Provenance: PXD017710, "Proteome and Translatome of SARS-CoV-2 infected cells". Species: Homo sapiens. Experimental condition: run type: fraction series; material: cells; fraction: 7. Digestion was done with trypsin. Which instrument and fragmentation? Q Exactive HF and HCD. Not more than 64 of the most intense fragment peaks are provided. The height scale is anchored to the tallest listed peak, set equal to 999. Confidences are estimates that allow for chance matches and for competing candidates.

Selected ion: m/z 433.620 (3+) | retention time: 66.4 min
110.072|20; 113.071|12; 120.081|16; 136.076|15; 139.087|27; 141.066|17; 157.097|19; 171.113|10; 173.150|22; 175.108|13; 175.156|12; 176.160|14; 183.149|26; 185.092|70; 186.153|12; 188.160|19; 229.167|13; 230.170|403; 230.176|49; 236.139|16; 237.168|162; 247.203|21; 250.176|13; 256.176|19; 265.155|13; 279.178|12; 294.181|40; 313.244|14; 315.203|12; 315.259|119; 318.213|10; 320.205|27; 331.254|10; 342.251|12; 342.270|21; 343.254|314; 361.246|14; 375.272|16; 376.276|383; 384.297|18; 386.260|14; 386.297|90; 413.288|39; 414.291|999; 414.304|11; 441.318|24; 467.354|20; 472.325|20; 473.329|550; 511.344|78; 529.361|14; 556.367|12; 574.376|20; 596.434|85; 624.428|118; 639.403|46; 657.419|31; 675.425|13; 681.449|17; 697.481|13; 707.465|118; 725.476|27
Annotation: 376.276: y1+; 473.329: y2+; 237.168: y2++; 574.376: y3+; 675.425: y4+; 343.254: b1+; 414.291: b2+; 511.344: b3+; 624.428: b4+; 725.476: b5+; 556.367: y3-H2O+; 279.178: y3-NH3++; 657.419: y4-H2O+; 707.465: b5-H2O+; 315.259: a1+; 386.297: a2+; 596.434: a4+; 697.481: a5+; 230.170: intact tag
Proposed sequence: [+229.1629]-LAPLTTPK[+229.1629]
ID confidence: 0.99
Could also be: none
Explained intensity: 80%
Backbone bonds with an ion: 7 of 7
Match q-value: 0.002
Species: Homo sapiens
Observed mass: 1297.838 Da